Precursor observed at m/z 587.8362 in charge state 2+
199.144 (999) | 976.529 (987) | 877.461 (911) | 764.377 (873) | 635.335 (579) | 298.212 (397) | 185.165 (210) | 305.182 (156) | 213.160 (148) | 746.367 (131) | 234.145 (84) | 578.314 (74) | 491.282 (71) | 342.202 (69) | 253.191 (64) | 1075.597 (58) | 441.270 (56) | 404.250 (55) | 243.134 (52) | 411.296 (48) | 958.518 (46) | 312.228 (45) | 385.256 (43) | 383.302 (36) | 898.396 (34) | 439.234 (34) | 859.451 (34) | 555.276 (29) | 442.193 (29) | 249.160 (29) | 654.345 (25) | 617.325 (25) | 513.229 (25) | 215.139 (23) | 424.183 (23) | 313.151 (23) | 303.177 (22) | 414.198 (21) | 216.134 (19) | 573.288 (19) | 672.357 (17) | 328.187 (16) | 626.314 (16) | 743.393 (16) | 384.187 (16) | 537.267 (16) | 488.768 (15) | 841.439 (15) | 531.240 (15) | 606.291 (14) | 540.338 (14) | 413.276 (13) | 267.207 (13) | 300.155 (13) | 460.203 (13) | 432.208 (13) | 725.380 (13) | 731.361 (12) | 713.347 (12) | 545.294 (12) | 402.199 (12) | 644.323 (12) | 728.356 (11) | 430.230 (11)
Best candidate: VVVLEGSSVASK
Reliability: very high
PTMs: none; Formula: C51H91N13O18; Calculated mass: 1173.6605 Da; Precursor mass error: -2.3 ppm; Matched intensity: 90%; Cleavages seen: 10 of 11; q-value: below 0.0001; Protein match: tRNA-splicing endonuclease subunit sen54-like protein (CTHT_0005240, G0RY34); Organism: Chaetomium thermophilum
Interpreted peaks:
234.145	y2
305.182	y3
404.250	y4
491.282	y5
578.314	y6
635.335	y7
764.377	y8
877.461	y9
439.234	y9 2+
976.529	y10
488.768	y10 2+
1075.597	y11
199.144	b2
298.212	b3
411.296	b4
540.338	b5
216.134	y2-H2O
617.325	y7-H2O
746.367	y8-H2O
859.451	y9-H2O
430.230	y9-H2O 2+
958.518	y10-H2O
383.302	a4
185.165	int. VL-CO
213.160	int. VL
215.139	int. LE-CO
243.134	int. LE
300.155	int. LEG
312.228	int. VVL
342.202	int. VLE
441.270	int. VVLE

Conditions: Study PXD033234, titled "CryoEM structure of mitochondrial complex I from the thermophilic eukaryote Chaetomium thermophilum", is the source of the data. Sample species: Thermochaetoides thermophila. The sample: material: purified mitochondrial complex I. Digestion of the proteins employed trypsin. The instrument was Orbitrap Fusion Lumos, and the fragmentation method was HCD.